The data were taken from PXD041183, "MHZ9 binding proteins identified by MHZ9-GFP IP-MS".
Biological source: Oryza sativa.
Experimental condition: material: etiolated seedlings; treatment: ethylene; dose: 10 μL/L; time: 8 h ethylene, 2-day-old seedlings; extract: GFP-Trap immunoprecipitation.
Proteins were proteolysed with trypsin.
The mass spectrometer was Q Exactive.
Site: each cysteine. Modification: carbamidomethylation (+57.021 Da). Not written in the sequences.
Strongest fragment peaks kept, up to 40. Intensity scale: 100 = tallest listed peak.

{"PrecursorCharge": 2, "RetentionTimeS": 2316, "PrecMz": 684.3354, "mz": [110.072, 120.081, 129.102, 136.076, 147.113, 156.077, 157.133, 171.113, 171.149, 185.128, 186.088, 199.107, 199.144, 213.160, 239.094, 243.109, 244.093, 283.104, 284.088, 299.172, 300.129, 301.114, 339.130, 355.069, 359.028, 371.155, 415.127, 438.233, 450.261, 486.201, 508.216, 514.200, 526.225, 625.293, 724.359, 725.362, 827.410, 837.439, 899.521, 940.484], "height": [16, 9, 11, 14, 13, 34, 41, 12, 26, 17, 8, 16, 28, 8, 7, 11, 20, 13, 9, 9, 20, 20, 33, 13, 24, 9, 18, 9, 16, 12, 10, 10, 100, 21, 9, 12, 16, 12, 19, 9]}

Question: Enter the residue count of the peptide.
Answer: A total of 13 residues.

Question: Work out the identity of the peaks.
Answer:
m/z 156.08: y1
m/z 243.11: y2
m/z 300.13: y3
m/z 526.23: y5
m/z 625.29: y6
m/z 724.36: y7
m/z 837.44: y8
m/z 186.09: b2
m/z 301.11: b3
m/z 508.22: y5-H2O
m/z 283.10: b3-H2O
m/z 284.09: b3-NH3
m/z 415.13: b4-NH3
m/z 514.20: b5-NH3
m/z 725.36: b7-H2O
m/z 171.15: internal VV-CO
m/z 199.14: internal VV
m/z 213.16: internal VL
m/z 371.16: internal PEGS
m/z 110.07: immonium H

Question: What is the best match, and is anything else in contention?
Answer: QGDMVLVVPEGSH - 0.99

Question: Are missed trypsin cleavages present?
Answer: Missed sites: 0.

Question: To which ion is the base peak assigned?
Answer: m/z 526.225 is labelled y5, which refers to the last 5 residues (PEGSH), charge 1+.

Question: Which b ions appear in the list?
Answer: b2 and b3.

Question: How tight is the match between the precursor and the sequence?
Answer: Computed m/z 684.3348, giving +0.8 ppm error.